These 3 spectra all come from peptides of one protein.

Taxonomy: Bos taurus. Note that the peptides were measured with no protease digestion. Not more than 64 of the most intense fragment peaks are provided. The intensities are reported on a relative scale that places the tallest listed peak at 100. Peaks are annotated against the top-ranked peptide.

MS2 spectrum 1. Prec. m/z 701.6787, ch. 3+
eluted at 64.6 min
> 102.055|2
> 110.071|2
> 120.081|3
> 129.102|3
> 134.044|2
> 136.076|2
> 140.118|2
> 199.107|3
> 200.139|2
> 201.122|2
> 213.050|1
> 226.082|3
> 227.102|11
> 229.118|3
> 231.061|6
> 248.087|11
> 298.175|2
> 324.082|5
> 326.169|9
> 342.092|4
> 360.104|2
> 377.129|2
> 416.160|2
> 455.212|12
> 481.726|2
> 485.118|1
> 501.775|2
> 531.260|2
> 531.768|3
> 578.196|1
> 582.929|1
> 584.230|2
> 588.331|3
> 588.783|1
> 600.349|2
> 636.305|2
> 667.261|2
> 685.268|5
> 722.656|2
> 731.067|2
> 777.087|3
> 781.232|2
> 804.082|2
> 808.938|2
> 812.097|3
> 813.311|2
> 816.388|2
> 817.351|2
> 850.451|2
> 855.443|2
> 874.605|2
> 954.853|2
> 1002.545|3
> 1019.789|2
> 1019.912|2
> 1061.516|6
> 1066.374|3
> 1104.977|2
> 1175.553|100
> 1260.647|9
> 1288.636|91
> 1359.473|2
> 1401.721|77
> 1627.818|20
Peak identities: 102.06 imm(E); 110.07 imm(H); 120.08 imm(F); 134.04 y1; 136.08 imm(Y); 199.11 internal-PE-28; 201.12 internal-TV; 227.10 internal-PE; 229.12 internal-EV; 231.06 y2-17; 248.09 y2; 326.17 internal-PEV; 360.10 y3-17; 377.13 y3; 455.21 internal-PEVE; 481.73 b8(2+); 531.26 b9(2+); 636.31 b11-17(2+); 685.27 y6-17; 1061.52 b9; 1175.55 b10; 1260.65 a11; 1288.64 b11; 1401.72 b12; 1627.82 b14
Peptide call: DYHARFATVNILPEVEND (99%)

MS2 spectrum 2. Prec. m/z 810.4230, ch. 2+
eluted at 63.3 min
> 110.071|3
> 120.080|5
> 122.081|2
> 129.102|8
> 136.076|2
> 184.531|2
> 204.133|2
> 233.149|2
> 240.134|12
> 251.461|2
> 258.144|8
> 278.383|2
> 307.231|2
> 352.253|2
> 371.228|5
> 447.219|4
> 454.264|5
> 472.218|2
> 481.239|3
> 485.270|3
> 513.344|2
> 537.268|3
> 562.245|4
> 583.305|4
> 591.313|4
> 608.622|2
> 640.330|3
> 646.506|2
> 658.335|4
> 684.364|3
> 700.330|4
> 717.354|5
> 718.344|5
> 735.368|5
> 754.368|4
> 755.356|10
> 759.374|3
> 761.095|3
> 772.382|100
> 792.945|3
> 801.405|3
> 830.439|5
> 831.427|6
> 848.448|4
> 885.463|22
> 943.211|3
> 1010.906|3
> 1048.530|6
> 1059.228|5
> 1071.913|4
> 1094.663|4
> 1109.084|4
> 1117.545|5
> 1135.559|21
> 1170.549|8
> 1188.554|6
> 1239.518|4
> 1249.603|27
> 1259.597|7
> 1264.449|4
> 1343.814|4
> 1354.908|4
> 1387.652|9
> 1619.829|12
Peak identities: 136.08 imm(Y); 240.13 b3-18; 258.14 b3; 371.23 b4; 447.22 y4; 454.26 internal-PLDK; 485.27 b5; 562.25 y5; 583.31 internal-PLDKE; 640.33 internal-PLDKEG; 717.35 b7-18; 718.34 b7-17; 735.37 b7; 754.37 y7-18; 755.36 y7-17; 772.38 y7; 801.41 prec-18(2+); 830.44 b8-18; 831.43 b8-17; 848.45 b8; 885.46 y8; 1048.53 y9; 1117.55 y10-18; 1135.56 y10; 1249.60 y11; 1619.83 prec
Peptide call: GSILNSYIPLDKEGN (99%)

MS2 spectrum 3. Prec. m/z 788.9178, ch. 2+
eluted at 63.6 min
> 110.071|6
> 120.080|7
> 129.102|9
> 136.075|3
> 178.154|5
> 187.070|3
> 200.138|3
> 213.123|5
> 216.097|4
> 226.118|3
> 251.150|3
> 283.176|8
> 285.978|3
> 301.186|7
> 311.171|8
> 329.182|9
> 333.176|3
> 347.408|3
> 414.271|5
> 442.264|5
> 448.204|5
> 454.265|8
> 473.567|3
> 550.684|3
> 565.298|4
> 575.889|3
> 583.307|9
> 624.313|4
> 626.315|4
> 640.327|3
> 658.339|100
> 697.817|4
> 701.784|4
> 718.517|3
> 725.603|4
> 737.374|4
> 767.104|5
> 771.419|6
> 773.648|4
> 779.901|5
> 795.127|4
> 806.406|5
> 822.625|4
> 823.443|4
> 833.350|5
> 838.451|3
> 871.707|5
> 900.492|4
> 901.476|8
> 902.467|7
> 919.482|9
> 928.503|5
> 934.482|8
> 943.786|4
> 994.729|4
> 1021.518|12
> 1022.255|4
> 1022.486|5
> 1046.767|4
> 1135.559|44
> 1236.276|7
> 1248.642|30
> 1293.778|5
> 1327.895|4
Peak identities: 136.08 imm(Y); 187.07 y2-18; 216.10 b3; 301.19 a4; 311.17 b4-18; 329.18 b4; 333.18 y3; 414.27 a5; 442.26 b5; 448.20 y4; 454.27 internal-PLDK; 583.31 internal-PLDKE; 626.32 b7-17; 640.33 y6-18; 658.34 y6; 771.42 y7; 779.90 prec-18(2+); 806.41 b8; 901.48 b9-18; 902.47 b9-17; 919.48 b9; 934.48 y8; 1021.52 y9; 1135.56 y10; 1248.64 y11
Peptide call: AGSILNSYIPLDKEG (99%)

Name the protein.
RBR-type E3 ubiquitin transferase (RNF19A, E1BIP5).

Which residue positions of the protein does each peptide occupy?
AGSILNSYIPLDKEG (597-611), GSILNSYIPLDKEGN (598-612), DYHARFATVNILPEVEND (749-766).

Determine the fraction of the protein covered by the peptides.
A total of 34 of 838 residues (4%).